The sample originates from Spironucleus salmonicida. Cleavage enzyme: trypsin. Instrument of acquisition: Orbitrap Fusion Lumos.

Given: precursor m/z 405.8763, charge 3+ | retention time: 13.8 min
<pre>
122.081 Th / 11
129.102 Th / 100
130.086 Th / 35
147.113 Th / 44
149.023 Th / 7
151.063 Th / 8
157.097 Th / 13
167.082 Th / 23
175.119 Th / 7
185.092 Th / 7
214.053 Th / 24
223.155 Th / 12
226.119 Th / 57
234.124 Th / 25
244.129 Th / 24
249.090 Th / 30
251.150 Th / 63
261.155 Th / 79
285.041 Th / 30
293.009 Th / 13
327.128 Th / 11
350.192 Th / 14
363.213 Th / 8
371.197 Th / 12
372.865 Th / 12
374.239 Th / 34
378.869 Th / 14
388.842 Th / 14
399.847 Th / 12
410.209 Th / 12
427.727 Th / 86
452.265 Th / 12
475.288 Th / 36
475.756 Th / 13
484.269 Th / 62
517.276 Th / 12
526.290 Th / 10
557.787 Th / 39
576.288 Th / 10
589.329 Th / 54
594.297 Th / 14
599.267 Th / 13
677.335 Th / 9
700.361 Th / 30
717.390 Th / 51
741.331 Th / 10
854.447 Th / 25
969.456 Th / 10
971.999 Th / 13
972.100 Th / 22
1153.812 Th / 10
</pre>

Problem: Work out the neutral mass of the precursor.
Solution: 1214.607 Da, found by subtracting 1.00728 from the m/z and multiplying the difference by 3.

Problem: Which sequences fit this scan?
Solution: TM[Oxidation]LHQNTLNK
Confidence in the match: 0.99

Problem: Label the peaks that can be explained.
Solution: y1-H2O at 129.102, y7^2 at 427.727, y2 at 261.155, int LH at 251.150, y8^2 at 484.269, y5 at 589.329, y6 at 717.390, y1 at 147.113, y9^2 at 557.787, y4 at 475.288, y1-NH3 at 130.086, y3 at 374.239, b2 at 249.090, y6-NH3 at 700.361, y7 at 854.447, y2-NH3 at 244.129, y6-H2O^2 at 350.192, y8-NH3^2 at 475.756, int LH-CO at 223.155, b6 at 741.331, b6-CH4SO at 677.335, b2-CH4SO at 185.092

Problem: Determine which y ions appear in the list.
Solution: y1, y2, y3, y4, y5, y6, y7, y8 and y9.

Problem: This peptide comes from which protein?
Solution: Uncharacterized protein (SS50377_16046, V6LHU7), residues 10 to 19.

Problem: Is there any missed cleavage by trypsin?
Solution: There are none.

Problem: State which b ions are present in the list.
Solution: b2 and b6.